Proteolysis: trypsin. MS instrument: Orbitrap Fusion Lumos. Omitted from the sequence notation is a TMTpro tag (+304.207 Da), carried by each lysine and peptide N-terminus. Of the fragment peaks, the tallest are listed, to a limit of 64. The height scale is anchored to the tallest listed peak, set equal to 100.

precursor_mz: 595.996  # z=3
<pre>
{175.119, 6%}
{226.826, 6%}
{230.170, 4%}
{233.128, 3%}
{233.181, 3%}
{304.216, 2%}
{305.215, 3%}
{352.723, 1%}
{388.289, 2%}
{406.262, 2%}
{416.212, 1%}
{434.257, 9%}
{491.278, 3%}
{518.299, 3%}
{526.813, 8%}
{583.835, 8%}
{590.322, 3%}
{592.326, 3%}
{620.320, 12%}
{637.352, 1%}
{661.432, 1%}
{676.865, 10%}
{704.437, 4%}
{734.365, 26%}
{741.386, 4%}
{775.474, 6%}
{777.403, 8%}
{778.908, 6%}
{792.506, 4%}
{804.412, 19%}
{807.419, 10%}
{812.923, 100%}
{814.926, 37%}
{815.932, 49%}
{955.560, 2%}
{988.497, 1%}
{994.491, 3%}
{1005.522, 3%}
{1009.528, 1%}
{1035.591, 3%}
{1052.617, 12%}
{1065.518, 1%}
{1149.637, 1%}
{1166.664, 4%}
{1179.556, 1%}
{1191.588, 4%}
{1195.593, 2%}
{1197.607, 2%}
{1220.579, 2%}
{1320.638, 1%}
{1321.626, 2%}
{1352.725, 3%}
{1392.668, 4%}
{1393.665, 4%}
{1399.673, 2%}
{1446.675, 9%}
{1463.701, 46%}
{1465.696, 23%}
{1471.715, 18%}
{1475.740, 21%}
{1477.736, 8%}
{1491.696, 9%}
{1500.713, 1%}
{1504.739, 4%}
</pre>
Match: EGENPYANKR
Estimated probability: 0.99
Modifications: only the fixed ones
Chemical formula: C65[13C]14H126N18[15N]4O24
Theoretical neutral mass: 1784.9666 Da
Explained intensity: 25%
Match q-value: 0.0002
Residues the ladder does not order: none
Labelled peaks: 175.119 [y1]; 304.216 [y2²⁺]; 305.215 [tag ion]; 352.723 [y3-NH3²⁺]; 406.262 [a1]; 434.257 [b1]; 491.278 [b2]; 518.299 [y6-NH3²⁺]; 526.813 [y6²⁺]; 583.835 [y7²⁺]; 590.322 [prec-NH3³⁺]; 592.326 [a3]; 620.320 [b3]; 676.865 [y9²⁺]; 704.437 [y3-NH3]; 734.365 [b4]; 775.474 [y4-NH3]; 792.506 [y4]; 955.560 [y5]; 994.491 [b6]; 1035.591 [y6-NH3]; 1052.617 [y6]; 1065.518 [b7]; 1149.637 [y7-NH3]; 1166.664 [y7]; 1179.556 [b8]; 1352.725 [y9]